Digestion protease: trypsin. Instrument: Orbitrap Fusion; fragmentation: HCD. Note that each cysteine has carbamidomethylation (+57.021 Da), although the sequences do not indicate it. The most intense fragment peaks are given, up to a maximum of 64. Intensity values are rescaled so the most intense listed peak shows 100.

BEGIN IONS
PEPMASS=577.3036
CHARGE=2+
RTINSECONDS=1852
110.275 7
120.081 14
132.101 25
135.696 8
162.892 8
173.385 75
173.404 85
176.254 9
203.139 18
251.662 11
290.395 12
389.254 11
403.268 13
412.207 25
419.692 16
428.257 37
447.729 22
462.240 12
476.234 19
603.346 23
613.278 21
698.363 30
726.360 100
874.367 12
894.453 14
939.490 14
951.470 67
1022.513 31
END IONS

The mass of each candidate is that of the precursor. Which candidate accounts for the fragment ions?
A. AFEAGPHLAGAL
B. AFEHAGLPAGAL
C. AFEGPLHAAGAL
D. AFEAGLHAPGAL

AFEHAGLPAGAL, labeled B. Matched b and y ions per candidate: 8 for A, 11 for B, 8 for C and 9 for D.

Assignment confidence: high, 99%
Annotated peaks: 726.36: b7, 951.47: b10, 428.26: y5, 1022.51: b11, 698.36: a7, 132.10: y1, 412.21: b8++, 447.73: b9++, 613.28: b6, 476.23: b10++, 203.14: y2, 120.08: Imm-F, 894.45: b9